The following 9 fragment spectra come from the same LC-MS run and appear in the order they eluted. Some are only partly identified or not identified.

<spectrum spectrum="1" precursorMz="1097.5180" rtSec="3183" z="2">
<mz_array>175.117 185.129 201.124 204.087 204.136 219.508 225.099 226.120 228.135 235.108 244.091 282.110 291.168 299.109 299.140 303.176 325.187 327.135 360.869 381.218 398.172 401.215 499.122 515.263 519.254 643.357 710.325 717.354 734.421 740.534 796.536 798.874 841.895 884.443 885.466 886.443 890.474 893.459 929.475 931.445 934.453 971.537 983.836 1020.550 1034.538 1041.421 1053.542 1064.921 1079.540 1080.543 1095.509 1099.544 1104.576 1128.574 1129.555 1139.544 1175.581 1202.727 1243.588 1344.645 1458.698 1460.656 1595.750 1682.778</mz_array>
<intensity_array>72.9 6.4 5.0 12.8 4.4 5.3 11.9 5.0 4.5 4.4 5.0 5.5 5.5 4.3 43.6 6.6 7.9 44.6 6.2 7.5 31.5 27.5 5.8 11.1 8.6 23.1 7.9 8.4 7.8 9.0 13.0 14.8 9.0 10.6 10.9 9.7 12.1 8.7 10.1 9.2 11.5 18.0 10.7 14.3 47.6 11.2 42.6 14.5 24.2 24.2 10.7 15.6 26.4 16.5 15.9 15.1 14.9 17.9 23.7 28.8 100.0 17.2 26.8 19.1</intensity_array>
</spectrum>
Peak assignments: y_1 +R = 175.12, y_3 +PE = 401.22, y_4 +N = 515.26, y_5 +K = 643.36, y_7 +NE = 886.44, y_9 +EL = 1128.57, y_10 +D = 1243.59, y_11 +T = 1344.65, y_12 +N = 1458.70, y_13 +H = 1595.75, y_14 +S = 1682.78, y_14++ = 841.90, b_2 +YY = 327.14, b_3 +A = 398.17, a_2 = 299.14, AL internal = 185.13, LS internal = 201.12, SH internal = 225.10, LN internal = 228.14, YA internal = 235.11
Best candidate: YYALSHNTDELNEKNPER via the M+1 peak, probability 99%
Modifications: none
Theoretical neutral mass: 2192.0134 Da
Matched intensity: 48%
Cleavages seen: 13 of 17
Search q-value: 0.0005
Species: Schistosoma mansoni
Residues whose order the peaks leave open: E10-L11, N12-E13, P16-E17

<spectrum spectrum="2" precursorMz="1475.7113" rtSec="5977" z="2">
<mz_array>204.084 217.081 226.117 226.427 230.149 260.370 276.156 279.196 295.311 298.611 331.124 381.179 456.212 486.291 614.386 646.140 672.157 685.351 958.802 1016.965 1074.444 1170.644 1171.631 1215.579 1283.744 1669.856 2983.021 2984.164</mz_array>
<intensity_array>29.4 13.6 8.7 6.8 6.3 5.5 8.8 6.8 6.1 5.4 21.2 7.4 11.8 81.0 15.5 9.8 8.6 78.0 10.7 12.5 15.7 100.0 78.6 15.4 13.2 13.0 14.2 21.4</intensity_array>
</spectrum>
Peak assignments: y_2 +EK = 276.16, y_4 +PL = 486.29, y_5 +K = 614.39, y_10 = 1170.64, b_2 +TD = 217.08, b_3 +N = 331.12, y_15-H2O = 1669.86, PQ internal = 226.12, TK internal = 230.15, PQTE internal = 456.21, PQTETK internal = 685.35
Best candidate: TDNLN(+0.98)GTSEELSDTSTLPQTETKPLEK via the M+1 peak, probability 60%; else TDNLNGTSEELSDTSTLPQTETKPLEK via the M+2 peak, probability 25%; else other, probability 15%
The 1 Da shift has two readings: isotope or deamidation.
Species: Schistosoma mansoni

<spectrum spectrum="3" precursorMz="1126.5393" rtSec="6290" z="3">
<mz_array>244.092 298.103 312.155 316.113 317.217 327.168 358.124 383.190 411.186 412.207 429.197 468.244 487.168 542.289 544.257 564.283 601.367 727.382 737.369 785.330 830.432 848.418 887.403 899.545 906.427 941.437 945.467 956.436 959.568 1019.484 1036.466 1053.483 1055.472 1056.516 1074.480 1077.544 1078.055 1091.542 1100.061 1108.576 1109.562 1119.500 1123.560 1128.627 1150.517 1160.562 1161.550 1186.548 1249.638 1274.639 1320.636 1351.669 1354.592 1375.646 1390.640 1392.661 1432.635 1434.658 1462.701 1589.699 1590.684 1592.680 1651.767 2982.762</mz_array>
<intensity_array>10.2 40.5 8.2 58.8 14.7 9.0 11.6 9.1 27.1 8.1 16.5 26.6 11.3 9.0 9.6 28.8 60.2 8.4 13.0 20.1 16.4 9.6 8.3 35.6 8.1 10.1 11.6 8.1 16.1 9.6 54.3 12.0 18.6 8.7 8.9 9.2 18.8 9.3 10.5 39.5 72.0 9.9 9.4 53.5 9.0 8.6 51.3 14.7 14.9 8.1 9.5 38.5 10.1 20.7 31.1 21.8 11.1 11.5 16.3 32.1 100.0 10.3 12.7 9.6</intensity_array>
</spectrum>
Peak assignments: y_3 +GLK = 317.22, y_6 +GNI = 601.37, y_8 +NN(+0.98) = 830.43, y_9 +D = 945.47, y_11 +SE = 1161.55, y_12 +L = 1274.64, b_3 +EAD = 316.11, b_4 +L = 429.20, b_5 +L = 542.29, b_13 = 1462.70, y_10-H2O = 1056.52, b_3-H2O = 298.10, b_4-H2O = 411.19, PTQ internal = 327.17
Best candidate: EADLLSPTQIHQEQHSTTSLSEDNN(+0.98)GNIGLK, probability 85%; else other, probability 15%
Modifications: deamidation on N25
Theoretical neutral mass: 3376.6019 Da
Precursor error: -1.7 ppm
Matched intensity: 27%
Cleavages seen: 10 of 30
Residues whose order the peaks leave open: E1-D3, S6-E13, Q14-S19, S21-E22, N24-N25, G26-I28, G29-K31

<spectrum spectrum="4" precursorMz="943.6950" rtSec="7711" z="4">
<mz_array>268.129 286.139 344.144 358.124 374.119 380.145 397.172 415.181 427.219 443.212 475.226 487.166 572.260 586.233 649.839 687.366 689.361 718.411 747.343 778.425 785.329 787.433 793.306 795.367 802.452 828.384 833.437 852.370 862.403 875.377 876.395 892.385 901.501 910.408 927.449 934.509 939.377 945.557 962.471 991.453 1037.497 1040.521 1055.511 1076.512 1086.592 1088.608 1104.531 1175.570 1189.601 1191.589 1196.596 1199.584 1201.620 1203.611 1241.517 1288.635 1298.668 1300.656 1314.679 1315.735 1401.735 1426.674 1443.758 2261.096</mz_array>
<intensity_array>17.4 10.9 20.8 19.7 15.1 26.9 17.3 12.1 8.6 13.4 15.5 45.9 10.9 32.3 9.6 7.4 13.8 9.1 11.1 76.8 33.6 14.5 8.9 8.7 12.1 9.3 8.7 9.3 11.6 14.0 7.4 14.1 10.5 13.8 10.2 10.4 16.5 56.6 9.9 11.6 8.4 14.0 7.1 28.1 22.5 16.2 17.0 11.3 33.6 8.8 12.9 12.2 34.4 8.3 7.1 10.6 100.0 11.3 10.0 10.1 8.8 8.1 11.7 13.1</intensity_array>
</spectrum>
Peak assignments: y_6 = 718.41, y_7 +D = 833.44, y_8 +E = 962.47, y_9 +N = 1076.51, y_10 +L = 1189.60, y_12 +LV = 1401.74, b_3 +SPT = 286.14, b_4 +E = 415.18, b_3-H2O = 268.13, b_4-H2O = 397.17
Best candidate: SPTEPVTEYNFSSNESHFTSELVLNEDNKEVTK, probability 90%
Modifications: none
Theoretical neutral mass: 3770.7435 Da
Precursor error: +2.0 ppm
Matched intensity: 14%
Cleavages seen: 8 of 32
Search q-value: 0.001
Cleavage: one end was not made by the enzyme
Residues whose order the peaks leave open: S1-T3, P5-E21, L22-V23, N28-K33

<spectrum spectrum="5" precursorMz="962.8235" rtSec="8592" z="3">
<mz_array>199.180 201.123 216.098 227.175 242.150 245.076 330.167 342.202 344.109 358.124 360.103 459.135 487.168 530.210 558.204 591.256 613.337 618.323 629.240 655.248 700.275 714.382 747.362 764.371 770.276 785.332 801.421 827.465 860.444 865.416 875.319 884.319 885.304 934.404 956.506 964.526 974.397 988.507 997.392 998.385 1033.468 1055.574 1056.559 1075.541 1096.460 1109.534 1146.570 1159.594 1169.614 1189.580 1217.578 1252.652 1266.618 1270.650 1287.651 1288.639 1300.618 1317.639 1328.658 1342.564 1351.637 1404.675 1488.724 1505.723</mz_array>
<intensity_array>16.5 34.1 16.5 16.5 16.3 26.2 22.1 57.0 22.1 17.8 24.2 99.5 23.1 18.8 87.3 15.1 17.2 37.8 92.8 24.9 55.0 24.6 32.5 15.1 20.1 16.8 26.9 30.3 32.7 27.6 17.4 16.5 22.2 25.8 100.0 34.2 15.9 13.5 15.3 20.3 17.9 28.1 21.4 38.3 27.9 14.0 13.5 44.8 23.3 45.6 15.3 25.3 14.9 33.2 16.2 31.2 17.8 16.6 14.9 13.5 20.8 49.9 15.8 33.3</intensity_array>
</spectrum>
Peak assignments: y_7 = 764.37, y_21++ = 1189.58, b_2 +SL = 201.12, y_7-NH3 = 747.36
Best candidate: SLPLPQNDTLLHQSIYDSVNSSISEK via the M+1 peak, probability 45%; else GKPSEIYSDNGSNFVGAISELRKYVR, probability 15%; else other, probability 40%
Another sequence also explains some of the peaks.

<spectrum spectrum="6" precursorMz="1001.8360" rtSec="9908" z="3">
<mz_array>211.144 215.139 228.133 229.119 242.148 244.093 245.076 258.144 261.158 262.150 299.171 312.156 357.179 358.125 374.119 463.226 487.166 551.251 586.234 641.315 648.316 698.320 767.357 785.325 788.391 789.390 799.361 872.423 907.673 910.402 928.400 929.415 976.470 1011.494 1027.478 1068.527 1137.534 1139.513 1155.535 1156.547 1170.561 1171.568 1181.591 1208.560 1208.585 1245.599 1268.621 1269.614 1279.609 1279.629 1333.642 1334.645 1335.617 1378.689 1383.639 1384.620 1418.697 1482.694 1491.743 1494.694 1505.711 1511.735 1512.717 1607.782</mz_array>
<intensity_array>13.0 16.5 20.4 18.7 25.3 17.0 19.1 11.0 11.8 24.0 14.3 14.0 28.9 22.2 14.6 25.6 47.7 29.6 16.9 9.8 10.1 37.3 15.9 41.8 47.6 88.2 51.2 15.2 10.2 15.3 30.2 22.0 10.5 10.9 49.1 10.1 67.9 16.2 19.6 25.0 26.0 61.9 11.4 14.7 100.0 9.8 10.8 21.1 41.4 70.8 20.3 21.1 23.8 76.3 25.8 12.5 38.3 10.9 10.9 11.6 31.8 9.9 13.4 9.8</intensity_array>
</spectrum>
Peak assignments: y_5 = 551.25, y_6 +F = 698.32, y_7 +T = 799.36, y_8 +E = 928.40, y_9 +V = 1027.48, y_10 +Q = 1155.54, y_11 +L = 1268.62, y_12 +D = 1383.64, y_13 +Q = 1511.74, b_7 = 767.36, b_11 = 1137.53, b_12 +A = 1208.59, b_13 +A = 1279.63, b_14 +V = 1378.69, y_2-H2O = 258.14, y_8-H2O = 910.40, y_13-NH3 = 1494.69, y_14-NH3 = 1607.78, AAV internal = 242.15, LQD internal = 357.18, y_10 isotope = 1156.55, y_11 isotope = 1269.61
Best candidate: IKESHGDIEGAAAVLQDLQVETFGSMEK via the M+1 peak, probability 98%
Modifications: none
Theoretical neutral mass: 3001.4703 Da
Matched intensity: 44%
Cleavages seen: 14 of 27
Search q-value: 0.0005
Species: Schistosoma mansoni
Residues whose order the peaks leave open: I1-D7, I8-A11, G24-K28

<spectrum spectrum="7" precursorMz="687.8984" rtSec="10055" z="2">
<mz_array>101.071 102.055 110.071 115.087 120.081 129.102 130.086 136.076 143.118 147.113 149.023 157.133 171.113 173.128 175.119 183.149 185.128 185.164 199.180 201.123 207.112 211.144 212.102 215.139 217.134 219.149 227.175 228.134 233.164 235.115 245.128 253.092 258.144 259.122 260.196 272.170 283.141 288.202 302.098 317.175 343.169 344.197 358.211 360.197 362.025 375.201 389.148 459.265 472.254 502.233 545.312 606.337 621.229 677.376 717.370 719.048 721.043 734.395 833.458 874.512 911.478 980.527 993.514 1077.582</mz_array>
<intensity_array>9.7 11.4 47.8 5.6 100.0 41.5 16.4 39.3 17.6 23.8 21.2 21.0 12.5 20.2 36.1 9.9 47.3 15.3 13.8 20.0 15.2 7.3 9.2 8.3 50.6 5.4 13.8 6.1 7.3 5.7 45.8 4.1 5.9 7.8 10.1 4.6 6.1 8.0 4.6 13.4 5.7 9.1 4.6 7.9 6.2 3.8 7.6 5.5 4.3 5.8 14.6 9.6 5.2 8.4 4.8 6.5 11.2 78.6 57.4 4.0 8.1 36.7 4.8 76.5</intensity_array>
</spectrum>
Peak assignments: y_1 +R = 175.12, y_3 +GQ = 360.20, y_4 +V = 459.27, y_5 +F = 606.34, y_6 +A = 677.38, y_7 +G = 734.40, y_8 +V = 833.46, y_9 +F = 980.53, y_10 +P = 1077.58, b_2 +IA = 185.13, y_3-NH3 = 343.17, y_7-NH3 = 717.37, a_2 = 157.13, LP-CO internal = 183.15, LP internal = 211.14, PF-CO internal = 217.13, VGA internal = 228.13, PF internal = 245.13, PFV internal = 344.20, LPF internal = 358.21, FVGA internal = 375.20, PFVGA internal = 472.25, immonium Q = 101.07, immonium F = 120.08
Best candidate: IALPFVGAFVGQR, probability 99%
Modifications: none
Theoretical neutral mass: 1373.7820 Da
Precursor error: +0.2 ppm
Matched intensity: 56%
Cleavages seen: 10 of 12
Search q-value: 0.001
Species: Schistosoma mansoni
Cleavage: one end was not made by the enzyme
Residues whose order the peaks leave open: I1-A2, G11-Q12

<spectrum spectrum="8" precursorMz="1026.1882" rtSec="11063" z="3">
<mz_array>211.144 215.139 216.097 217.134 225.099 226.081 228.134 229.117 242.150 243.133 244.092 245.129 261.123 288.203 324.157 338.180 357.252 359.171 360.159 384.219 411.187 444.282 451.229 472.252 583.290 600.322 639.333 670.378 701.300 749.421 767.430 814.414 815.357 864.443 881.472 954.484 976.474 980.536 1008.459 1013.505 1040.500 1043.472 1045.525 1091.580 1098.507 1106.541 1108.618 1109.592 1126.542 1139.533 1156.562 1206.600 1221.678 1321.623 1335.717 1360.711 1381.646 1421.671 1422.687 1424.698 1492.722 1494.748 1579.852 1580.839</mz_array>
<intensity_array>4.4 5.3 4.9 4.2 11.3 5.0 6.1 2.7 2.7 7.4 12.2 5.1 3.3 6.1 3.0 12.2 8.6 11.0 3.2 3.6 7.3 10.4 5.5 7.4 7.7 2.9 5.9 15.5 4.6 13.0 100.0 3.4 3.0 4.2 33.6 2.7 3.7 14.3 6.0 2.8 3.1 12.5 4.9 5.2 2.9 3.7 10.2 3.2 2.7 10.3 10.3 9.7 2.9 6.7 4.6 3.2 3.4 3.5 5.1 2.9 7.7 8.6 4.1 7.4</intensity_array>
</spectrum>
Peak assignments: y_12 = 1360.71, y_19++ = 976.47, y_28++ = 1424.70, b_2 +NL = 228.13, b_28++ = 1422.69, y_20-H2O++ = 1045.53, b_26-H2O++ = 1321.62
Best candidate: NLIDAGVDGLRVGM(+15.99)GSGSIC(+57.02)ITQEVTAIGR via the M+1 peak, probability 25%; else other, probability 75%

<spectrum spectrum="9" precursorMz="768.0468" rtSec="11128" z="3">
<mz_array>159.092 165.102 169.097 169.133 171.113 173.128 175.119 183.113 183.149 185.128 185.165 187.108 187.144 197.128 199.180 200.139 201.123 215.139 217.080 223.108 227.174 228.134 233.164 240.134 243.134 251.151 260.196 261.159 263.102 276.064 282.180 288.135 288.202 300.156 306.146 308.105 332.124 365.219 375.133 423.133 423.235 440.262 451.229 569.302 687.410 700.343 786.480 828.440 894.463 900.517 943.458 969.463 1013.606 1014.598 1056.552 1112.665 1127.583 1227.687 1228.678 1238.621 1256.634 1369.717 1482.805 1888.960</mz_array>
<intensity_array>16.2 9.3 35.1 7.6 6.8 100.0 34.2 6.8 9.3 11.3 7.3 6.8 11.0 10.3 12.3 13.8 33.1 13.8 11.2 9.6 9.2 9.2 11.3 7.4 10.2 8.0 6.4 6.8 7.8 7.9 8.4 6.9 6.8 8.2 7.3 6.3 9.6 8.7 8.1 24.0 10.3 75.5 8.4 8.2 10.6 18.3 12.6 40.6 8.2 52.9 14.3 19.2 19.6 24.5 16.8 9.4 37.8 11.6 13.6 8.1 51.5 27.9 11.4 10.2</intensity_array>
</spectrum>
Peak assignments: no assignments
Best candidate: no reliable match

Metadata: Sample: Schistosoma mansoni. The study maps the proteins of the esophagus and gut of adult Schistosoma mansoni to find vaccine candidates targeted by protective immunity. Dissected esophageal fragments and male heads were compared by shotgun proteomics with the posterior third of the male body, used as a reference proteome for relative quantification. Protease: trypsin.